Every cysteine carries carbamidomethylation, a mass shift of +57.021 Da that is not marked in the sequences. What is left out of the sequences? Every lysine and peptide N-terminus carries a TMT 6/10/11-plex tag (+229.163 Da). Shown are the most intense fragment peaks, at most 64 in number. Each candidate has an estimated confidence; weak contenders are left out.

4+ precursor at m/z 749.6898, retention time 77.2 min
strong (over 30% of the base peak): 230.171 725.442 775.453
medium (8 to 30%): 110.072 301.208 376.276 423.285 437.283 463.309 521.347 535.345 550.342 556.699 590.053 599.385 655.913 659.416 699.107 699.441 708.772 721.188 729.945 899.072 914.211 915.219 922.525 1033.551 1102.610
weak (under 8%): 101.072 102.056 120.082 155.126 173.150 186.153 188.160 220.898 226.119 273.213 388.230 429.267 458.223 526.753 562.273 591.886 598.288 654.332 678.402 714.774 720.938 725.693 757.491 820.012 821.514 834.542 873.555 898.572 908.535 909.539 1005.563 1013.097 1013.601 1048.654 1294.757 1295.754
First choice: AQSKPVLQKQPT[+79.9663]FPQSSK
Match probability: 99%
Not ruled out: -
Monoisotopic mass: 2994.7079 Da | Mass error: +7.4 ppm | Intensity explained: 44% | Bond coverage: 14 of 17 | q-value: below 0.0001 | Precursor neutral mass: 2994.730 Da
Marked peaks: 101.07 imm. Q, 120.08 imm. F, 230.17 cleaved tag, 273.21 a1, 301.21 b1, 376.28 y1, 388.23 y5^2, 429.27 b2, 437.28 b4^2, 463.31 y2, 535.35 b6^2, 550.34 y3, 556.70 b9^3, 591.89 b7^2, 599.39 b10^3, 655.91 b8^2, 678.40 y4, 775.45 y5, 834.54 b9^2, 873.56 b4, 898.57 b10^2, 899.07 b10^2 iso1, 922.53 y6, 1005.56 y7-H3PO4, 1013.10 y14-H3PO4^2, 1013.60 y14-H3PO4^2 iso1, 1102.61 y8-H3PO4

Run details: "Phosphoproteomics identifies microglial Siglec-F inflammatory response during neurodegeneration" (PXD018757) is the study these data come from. The specimen is from Mus musculus. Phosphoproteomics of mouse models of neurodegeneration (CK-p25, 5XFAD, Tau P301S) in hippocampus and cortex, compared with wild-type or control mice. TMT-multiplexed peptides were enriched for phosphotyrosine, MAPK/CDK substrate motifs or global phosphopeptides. Conditions of this sample: method: TMT labelled, phosphopeptide enrichment, LC-MS/MS. The protein sample was treated with trypsin for digestion. Fragmentation was carried out by HCD.